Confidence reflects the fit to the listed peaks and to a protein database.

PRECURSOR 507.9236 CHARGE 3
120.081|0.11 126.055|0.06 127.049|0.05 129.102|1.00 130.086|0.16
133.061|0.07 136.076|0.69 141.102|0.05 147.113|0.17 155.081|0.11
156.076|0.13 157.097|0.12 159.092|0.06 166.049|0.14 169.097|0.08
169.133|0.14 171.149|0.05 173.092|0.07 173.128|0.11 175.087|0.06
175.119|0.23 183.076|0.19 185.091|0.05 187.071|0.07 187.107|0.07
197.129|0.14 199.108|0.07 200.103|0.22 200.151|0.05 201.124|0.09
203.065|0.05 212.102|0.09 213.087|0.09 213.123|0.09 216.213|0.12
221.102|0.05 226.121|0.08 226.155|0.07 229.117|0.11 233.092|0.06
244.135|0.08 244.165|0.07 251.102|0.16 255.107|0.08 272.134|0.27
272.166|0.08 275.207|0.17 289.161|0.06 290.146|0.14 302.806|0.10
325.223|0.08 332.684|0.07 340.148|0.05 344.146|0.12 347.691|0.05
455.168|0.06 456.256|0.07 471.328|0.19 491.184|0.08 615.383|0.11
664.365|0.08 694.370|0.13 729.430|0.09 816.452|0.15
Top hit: AQLDDYSNGSPVKK
Reliability: near certain
Chemical formula: C65H104N18O24; Monoisotopic mass: 1520.7471 Da; Matched intensity: 42%; Backbone bonds with an ion: 7 of 13; Observed mass: 1520.749 Da
Peak identities: 129.102 is y1-H2O, 130.086 is y1-NH3, 136.076 is imm Y, 147.113 is y1, 183.076 is b2-NH3, 200.103 is b2, 275.207 is y2, 325.223 is int PVK, 344.146 is int LDD, 471.328 is y4, 615.383 is y6, 729.430 is y7, 816.452 is y8

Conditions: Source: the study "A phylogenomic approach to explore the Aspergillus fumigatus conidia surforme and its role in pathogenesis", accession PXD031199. Sample details: material: conidial surface peptides (trypsin shaving); medium: potato dextrose agar. Proteins were cut into peptides with trypsin. Acquired on Q Exactive HF.